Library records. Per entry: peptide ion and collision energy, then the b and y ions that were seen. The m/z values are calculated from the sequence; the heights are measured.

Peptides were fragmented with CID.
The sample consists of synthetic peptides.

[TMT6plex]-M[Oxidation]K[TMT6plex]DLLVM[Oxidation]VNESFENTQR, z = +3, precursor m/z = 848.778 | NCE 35
425.249 = 428 = b3++
481.791 = 286 = b4++
518.268 = 286 = y4
538.333 = 571 = b5++
587.867 = 1000 = b6++
647.311 = 428 = y5
661.385 = 428 = b7++
710.919 = 286 = b8++
767.940 = 286 = b9++
794.379 = 428 = y6
832.462 = 428 = b10++
875.978 = 286 = b11++
881.411 = 714 = y7
1010.454 = 428 = y8
1014.033 = 286 = b13++
1075.659 = 143 = b5
1124.497 = 857 = y9
1174.727 = 143 = b6
1223.565 = 428 = y10
1370.600 = 286 = y11

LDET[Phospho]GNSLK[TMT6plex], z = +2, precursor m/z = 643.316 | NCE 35
229.118 = 40 = b2
345.721 = 20 = y4++
358.161 = 40 = b3
374.232 = 20 = y5++
376.276 = 1000 = y1
489.360 = 480 = y2
529.260 = 130 = y7++
539.175 = 60 = b4
576.392 = 760 = y3
586.773 = 170 = y8++
596.196 = 90 = b5
690.435 = 140 = y4
710.239 = 720 = b6
747.456 = 290 = y5
797.271 = 120 = b7
910.355 = 120 = b8
928.470 = 80 = y6
1057.513 = 20 = y7

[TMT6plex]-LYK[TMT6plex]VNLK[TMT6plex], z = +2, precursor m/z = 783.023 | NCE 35
343.254 = 340 = b1
376.276 = 810 = y1
481.826 = 60 = b4++
489.360 = 480 = y2
506.318 = 250 = b2
530.368 = 170 = y5++
538.847 = 400 = b5++
595.389 = 250 = b6++
603.403 = 870 = y3
611.900 = 1000 = y6++
702.471 = 750 = y4
863.576 = 790 = b3
962.644 = 640 = b4
1059.729 = 490 = y5
1076.687 = 530 = b5
1189.771 = 570 = b6
1222.792 = 820 = y6

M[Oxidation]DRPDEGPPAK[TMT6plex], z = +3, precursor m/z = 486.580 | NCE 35
272.686 = 110 = y3++
321.213 = 1000 = y4++
349.724 = 90 = y5++
376.276 = 160 = y1
380.650 = 20 = b6++
409.161 = 100 = b7++
414.245 = 20 = y6++
419.171 = 30 = b3
447.313 = 170 = y2
457.687 = 830 = b8++
471.758 = 20 = y7++
506.214 = 130 = b9++
520.285 = 40 = y8++
541.732 = 180 = b10++
544.366 = 960 = y3
598.335 = 20 = y9++
631.250 = 20 = b5
641.418 = 40 = y4
655.849 = 10 = y10++
760.293 = 90 = b6
817.315 = 520 = b7
914.367 = 10 = b8

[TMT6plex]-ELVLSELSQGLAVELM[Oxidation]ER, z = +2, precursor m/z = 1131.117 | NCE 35
472.297 = 214 = b2
564.281 = 143 = y4
571.365 = 357 = b3
684.449 = 357 = b4
771.481 = 143 = b5
789.396 = 143 = y14++
845.938 = 143 = y15++
863.429 = 143 = y7
895.472 = 357 = y16++
900.524 = 500 = b6
952.014 = 143 = y17++
976.513 = 143 = y8
1013.608 = 571 = b7
1033.535 = 357 = y9
1100.640 = 1000 = b8
1161.593 = 143 = y10
1228.699 = 143 = b9
1248.625 = 214 = y11
1285.720 = 143 = b10
1361.709 = 143 = y12
1398.804 = 286 = b11
1469.841 = 214 = b12
1568.910 = 71 = b13
1577.784 = 286 = y14
1690.868 = 143 = y15
1697.952 = 214 = b14

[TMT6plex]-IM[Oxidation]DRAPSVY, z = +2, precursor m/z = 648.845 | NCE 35
281.150 = 30 = y2
343.254 = 150 = b1
381.212 = 110 = b4++
404.203 = 20 = y7++
416.731 = 90 = b5++
465.234 = 160 = y4
490.290 = 40 = b2
508.773 = 290 = b7++
536.271 = 80 = y5
558.308 = 980 = b8++
605.317 = 630 = b3
692.373 = 1000 = y6
761.418 = 80 = b4
807.400 = 60 = y7
832.455 = 100 = b5
954.435 = 130 = y8
1016.540 = 40 = b7
1115.608 = 30 = b8

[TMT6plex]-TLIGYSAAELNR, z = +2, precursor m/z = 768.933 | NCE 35
289.162 = 20 = y2
331.218 = 330 = b1
402.246 = 280 = y3
444.302 = 670 = b2
531.289 = 70 = y4
547.285 = 10 = y10++
557.386 = 660 = b3
602.326 = 80 = y5
603.828 = 40 = y11++
614.407 = 290 = b4
673.363 = 110 = y6
777.471 = 140 = b5
864.503 = 110 = b6
923.458 = 210 = y8
935.540 = 120 = b7
980.480 = 1000 = y9
1006.577 = 170 = b8
1093.564 = 540 = y10
1135.620 = 420 = b9
1206.648 = 280 = y11
1248.704 = 90 = b10
1362.747 = 180 = b11